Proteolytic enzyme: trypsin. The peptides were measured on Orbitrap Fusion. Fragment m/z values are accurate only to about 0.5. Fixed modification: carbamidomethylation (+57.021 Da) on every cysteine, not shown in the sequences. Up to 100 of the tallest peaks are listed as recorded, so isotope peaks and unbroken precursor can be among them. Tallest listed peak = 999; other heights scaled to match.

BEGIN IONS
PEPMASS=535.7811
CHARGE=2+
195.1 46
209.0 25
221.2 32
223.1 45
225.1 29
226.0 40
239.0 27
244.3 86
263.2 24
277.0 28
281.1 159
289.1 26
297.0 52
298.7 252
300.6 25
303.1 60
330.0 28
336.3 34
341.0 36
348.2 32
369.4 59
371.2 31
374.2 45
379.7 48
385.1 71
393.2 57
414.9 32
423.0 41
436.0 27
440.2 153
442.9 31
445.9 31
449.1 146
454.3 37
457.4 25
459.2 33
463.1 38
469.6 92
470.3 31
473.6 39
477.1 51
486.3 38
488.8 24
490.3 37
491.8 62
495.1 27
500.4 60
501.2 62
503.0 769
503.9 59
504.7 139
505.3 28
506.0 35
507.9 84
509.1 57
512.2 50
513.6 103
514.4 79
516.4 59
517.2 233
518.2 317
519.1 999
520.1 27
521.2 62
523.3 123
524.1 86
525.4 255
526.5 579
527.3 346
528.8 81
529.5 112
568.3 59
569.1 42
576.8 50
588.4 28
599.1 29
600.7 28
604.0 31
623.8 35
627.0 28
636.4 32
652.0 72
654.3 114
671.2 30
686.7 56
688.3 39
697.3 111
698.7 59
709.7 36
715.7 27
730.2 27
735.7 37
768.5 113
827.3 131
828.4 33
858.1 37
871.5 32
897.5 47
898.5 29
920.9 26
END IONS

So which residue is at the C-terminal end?
That is lysine (K).

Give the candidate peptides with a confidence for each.
[+42.0106]-MEAEKPVPK
P(correct): 0.99
Other contenders: nothing close

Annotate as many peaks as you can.
  244.3 y2
  303.1 b2
  374.2 b3
  440.2 y4
  449.1 y8²⁺
  503.0 b4
  503.9 b4 M+1
  526.5 parent-H2O²⁺
  568.3 y5
  697.3 y6
  768.5 y7
  827.3 b7
  828.4 b7 M+1
  897.5 y8
  898.5 y8 M+1

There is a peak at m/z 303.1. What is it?
At m/z 303.1 the ion is b2, which denotes the first 2 residues (ME), charge 1+.